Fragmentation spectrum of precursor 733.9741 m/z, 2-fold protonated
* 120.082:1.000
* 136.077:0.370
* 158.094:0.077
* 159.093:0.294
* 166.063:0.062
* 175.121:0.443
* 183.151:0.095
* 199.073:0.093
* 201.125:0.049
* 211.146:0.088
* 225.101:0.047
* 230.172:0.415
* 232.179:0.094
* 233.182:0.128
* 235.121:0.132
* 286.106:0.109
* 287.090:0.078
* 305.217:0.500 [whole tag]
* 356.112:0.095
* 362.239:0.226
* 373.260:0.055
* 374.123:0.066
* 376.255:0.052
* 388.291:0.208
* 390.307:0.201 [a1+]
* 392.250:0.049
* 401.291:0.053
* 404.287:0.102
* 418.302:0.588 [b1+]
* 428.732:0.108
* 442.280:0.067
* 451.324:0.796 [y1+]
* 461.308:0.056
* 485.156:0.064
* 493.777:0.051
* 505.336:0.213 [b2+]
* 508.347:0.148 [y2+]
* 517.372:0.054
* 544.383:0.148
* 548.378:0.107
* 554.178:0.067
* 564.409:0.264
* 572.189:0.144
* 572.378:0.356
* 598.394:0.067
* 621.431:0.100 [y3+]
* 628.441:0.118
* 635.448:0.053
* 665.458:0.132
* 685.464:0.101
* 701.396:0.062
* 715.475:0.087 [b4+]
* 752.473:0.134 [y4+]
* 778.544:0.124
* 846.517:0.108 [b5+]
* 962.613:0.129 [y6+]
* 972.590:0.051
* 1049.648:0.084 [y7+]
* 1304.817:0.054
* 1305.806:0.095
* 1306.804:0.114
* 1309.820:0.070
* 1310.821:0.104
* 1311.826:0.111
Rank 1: (tmtpro)-LSPIMLGK(tmtpro)
Confidence: 99%
Close rivals: -
Formula: C55[13C]14H121N11[15N]4O16S; Calculated mass: 1465.9188 Da; Precursor mass error: +10.1 ppm; Matched intensity: 30%; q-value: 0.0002; Precursor neutral mass: 1465.934 Da

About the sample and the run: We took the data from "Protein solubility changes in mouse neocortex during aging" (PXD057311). Sample: Mus musculus. Conditions of this sample: run type: fraction series; material: neocortex; fraction: basic pH fraction 42. Protease for the digest: trypsin. Note that the data were acquired on Orbitrap Exploris 480 with HCD fragmentation.